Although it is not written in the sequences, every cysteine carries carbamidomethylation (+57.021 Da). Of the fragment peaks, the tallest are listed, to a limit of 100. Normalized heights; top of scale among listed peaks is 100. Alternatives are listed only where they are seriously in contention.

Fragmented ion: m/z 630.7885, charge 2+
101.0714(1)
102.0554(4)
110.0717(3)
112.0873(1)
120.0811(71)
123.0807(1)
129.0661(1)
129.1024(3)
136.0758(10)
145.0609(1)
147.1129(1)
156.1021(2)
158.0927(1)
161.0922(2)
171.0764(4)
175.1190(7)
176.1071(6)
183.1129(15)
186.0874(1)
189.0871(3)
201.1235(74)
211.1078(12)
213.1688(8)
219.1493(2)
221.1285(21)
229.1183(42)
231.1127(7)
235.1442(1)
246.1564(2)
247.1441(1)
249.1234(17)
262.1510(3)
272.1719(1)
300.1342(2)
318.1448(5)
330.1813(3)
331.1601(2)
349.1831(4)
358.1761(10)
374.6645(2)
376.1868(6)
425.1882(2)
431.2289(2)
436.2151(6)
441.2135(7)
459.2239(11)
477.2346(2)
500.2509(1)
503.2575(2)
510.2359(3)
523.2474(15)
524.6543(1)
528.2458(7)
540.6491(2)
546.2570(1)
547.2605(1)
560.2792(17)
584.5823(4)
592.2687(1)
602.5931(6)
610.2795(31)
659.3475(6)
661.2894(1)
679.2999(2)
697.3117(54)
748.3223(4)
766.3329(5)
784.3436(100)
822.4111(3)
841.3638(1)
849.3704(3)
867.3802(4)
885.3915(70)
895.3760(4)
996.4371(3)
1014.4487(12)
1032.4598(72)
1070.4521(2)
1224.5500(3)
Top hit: EVFTSSSSSSSR (high, 99%)
Molecular formula: C50H81N15O23; Monoisotopic mass: 1259.5630 Da; Share of listed intensity explained: 81%; Bonds covered: 10 of 11; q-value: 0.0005; Protein: Keratin, type I cytoskeletal 16 (KRT16, P08779); Protein positions: 442-453
Assignments:
- a1, 102.0554
- imm R-NH3, 112.0873
- imm F, 120.0811
- y1-NH3, 158.0927
- internal TS-CO, 161.0922
- internal TS-H2O, 171.0764
- y1, 175.1190
- internal TS, 189.0871
- a2, 201.1235
- b2-H2O, 211.1078
- internal VF-CO, 219.1493
- internal FT-CO, 221.1285
- b2, 229.1183
- internal FT-H2O, 231.1127
- internal VF, 247.1441
- internal FT, 249.1234
- y2, 262.1510
- y3, 349.1831
- b3-H2O, 358.1761
- b3, 376.1868
- y4, 436.2151
- b4-H2O, 459.2239
- b4, 477.2346
- y5, 523.2474
- b5-H2O, 546.2570
- y6-H2O, 592.2687
- y6, 610.2795
- y7-H2O, 679.2999
- y7, 697.3117
- y8-H2O, 766.3329
- y8, 784.3436
- y9-H2O, 867.3802
- y9, 885.3915
- y10-H2O, 1014.4487
- y10, 1032.4598

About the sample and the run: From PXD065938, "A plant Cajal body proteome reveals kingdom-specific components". Taxon: Nicotiana benthamiana. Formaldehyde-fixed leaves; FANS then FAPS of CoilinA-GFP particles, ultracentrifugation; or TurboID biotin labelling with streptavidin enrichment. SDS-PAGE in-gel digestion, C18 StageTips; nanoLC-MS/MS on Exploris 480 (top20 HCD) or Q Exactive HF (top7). Sample details: material: leaf; extract: streptavidin-enriched biotinylated proteins; treatment: biotin labelling; method: Q Exactive HF, top7; pooled peak list. Proteolytic enzyme: trypsin. Fragment m/z values are singly charged equivalents where a charge could be assigned, and as recorded otherwise.